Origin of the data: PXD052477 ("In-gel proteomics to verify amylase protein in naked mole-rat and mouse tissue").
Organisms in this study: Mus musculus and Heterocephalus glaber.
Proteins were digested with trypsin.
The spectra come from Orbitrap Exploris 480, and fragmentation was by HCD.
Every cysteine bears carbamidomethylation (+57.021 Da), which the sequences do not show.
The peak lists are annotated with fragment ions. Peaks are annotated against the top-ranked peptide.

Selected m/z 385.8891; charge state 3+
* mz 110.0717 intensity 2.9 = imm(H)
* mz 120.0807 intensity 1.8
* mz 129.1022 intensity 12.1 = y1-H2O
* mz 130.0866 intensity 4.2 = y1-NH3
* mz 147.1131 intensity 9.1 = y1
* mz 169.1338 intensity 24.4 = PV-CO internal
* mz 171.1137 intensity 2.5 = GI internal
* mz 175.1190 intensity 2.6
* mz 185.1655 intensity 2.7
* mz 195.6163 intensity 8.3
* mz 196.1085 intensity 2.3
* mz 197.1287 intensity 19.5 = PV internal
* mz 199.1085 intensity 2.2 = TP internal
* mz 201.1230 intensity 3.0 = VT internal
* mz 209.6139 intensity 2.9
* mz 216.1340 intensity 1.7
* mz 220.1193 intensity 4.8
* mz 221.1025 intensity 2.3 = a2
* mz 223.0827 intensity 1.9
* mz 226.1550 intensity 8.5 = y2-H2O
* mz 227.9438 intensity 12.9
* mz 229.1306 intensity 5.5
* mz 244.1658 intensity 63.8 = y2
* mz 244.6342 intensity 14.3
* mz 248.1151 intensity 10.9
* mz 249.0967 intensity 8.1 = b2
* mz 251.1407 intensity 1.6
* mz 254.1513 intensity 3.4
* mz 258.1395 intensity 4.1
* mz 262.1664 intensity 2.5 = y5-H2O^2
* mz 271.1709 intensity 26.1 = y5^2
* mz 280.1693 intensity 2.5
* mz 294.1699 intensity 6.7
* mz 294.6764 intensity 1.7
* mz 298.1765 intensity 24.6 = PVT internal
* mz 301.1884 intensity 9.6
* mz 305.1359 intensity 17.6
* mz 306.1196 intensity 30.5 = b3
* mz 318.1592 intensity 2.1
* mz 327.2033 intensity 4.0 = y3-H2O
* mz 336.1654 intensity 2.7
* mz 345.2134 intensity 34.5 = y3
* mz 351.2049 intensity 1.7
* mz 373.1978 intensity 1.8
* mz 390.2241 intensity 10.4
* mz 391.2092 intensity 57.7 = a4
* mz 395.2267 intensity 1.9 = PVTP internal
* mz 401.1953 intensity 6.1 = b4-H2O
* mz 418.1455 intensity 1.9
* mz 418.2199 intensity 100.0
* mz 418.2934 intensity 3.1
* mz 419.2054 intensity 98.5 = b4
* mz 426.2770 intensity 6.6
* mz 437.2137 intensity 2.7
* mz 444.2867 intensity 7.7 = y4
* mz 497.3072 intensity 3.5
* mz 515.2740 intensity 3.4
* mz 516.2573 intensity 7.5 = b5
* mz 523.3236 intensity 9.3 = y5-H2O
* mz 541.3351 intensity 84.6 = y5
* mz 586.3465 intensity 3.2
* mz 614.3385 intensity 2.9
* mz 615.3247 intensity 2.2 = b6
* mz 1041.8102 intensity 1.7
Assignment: [Gln->pyro-Glu]-QHGIPVPVTPK
Est. probability: 0.99
Bonds covered: 9 of 10
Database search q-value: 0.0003
Stretches of unproven order: Q1-H2